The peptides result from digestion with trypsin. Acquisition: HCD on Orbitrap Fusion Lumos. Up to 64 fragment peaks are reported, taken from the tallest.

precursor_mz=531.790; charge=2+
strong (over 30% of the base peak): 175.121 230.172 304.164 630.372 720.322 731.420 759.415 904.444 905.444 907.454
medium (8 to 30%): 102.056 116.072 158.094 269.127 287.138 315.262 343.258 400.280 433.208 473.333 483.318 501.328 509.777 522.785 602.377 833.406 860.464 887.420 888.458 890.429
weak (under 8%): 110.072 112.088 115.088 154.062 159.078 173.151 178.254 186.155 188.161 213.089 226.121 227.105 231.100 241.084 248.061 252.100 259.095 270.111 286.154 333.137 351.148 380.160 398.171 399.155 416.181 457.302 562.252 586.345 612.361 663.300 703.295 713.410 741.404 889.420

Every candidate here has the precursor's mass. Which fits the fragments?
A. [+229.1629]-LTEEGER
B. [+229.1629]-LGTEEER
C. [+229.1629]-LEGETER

[+229.1629]-LGTEEER (B). How many b and y ions does each candidate match? 6 for A, 12 for B and 6 for C.

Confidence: secure
Assigned peaks:
| m/z | ion |
|---|---|
| 102.056 | imm E |
| 112.088 | imm R-NH3 |
| 158.094 | y1-NH3 |
| 159.078 | int GT |
| 175.121 | y1 |
| 213.089 | int TE-H2O |
| 230.172 | whole tag |
| 231.100 | int TE |
| 241.084 | int EE-H2O |
| 259.095 | int EE |
| 286.154 | y2-H2O |
| 287.138 | y2-NH3 |
| 304.164 | y2 |
| 315.262 | a1 |
| 343.258 | b1 |
| 400.280 | b2 |
| 416.181 | y3-NH3 |
| 433.208 | y3 |
| 473.333 | a3 |
| 483.318 | b3-H2O |
| 501.328 | b3 |
| 522.785 | precursor-H2O²⁺ |
| 562.252 | y4 |
| 602.377 | a4 |
| 612.361 | b4-H2O |
| 630.372 | b4 |
| 663.300 | y5 |
| 703.295 | y6-NH3 |
| 720.322 | y6 |
| 731.420 | a5 |
| 741.404 | b5-H2O |
| 759.415 | b5 |
| 860.464 | a6 |
| 888.458 | b6 |